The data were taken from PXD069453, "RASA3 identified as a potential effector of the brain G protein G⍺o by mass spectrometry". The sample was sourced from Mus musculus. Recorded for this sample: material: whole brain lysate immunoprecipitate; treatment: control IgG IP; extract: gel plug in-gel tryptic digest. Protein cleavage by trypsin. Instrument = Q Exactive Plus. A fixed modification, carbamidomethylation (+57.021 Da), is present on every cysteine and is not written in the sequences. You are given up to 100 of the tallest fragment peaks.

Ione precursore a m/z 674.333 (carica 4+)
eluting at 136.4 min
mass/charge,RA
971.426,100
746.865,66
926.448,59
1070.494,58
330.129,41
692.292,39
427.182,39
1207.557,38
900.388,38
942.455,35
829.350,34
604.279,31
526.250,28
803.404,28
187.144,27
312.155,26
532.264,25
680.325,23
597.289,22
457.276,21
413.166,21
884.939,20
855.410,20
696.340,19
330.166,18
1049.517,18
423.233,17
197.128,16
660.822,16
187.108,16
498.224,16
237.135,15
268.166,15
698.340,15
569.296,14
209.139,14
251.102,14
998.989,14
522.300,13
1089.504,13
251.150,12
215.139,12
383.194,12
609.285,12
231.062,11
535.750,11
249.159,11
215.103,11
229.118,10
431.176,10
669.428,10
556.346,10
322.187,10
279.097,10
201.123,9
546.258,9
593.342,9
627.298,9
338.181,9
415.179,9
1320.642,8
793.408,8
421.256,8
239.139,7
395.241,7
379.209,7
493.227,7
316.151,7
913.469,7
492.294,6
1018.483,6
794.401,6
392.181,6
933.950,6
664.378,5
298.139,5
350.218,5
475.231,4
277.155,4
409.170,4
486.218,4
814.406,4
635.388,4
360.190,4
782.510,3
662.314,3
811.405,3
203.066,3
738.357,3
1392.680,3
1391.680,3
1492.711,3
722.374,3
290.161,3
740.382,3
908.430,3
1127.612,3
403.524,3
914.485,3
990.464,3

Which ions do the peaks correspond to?
338.181 (y2), 532.264 (y4), 692.292 (y5), 829.350 (y6), 415.179 (y6(2+)), 900.388 (y7), 971.426 (y8), 486.218 (y8(2+)), 1070.494 (y9), 535.750 (y9(2+)), 1207.557 (y10), 604.279 (y10(2+)), 1320.642 (y11), 660.822 (y11(2+)), 1391.680 (y12), 696.340 (y12(2+)), 1492.711 (y13), 746.865 (y13(2+)), 803.404 (y14(2+)), 884.939 (y15(2+)), 942.455 (y16(2+)), 998.989 (y17(2+)), 1049.517 (y18(2+)), 268.166 (b3), 383.194 (b4), 498.224 (b5), 597.289 (b6), 698.340 (b7), 926.448 (b9), 1089.504 (b10), 738.357 (y13-NH3(2+)), 794.401 (y14-H2O(2+)), 933.950 (y16-NH3(2+)), 680.325 (b7-H2O), 793.408 (b8-H2O), 908.430 (b9-H2O), 569.296 (a6), 187.108 (internal VD-CO), 187.144 (internal TL-CO), 197.128 (internal PV), 201.123 (internal VT), 203.066 (internal DD-CO), 209.139 (internal HV-CO), 215.103 (internal VD), 215.139 (internal TL), 229.118 (internal LD), 231.062 (internal DD), 237.135 (internal HV), 249.159 (internal YL-CO), 251.102 (internal DY-CO), 251.150 (internal LH), 277.155 (internal YL), 279.097 (internal DY), 298.139 (internal DVT-H2O), 312.155 (internal PVD), 316.151 (internal DVT), 322.187 (internal ALH), 330.129 (internal VDD), 330.166 (internal TLD), 350.218 (internal LHV), 379.209 (internal HVAA), 392.181 (internal LDY), 421.256 (internal ALHV), 423.233 (internal TALH), 427.182 (internal PVDD), 431.176 (internal DDVT), 493.227 (internal TLDY), 526.250 (internal PVDDV), 627.298 (internal PVDDVT), 1392.680 (y12 M+1)

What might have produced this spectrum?
APVDDVTLDYLTALHVAAHCGHYR
Posterior probability: 0.95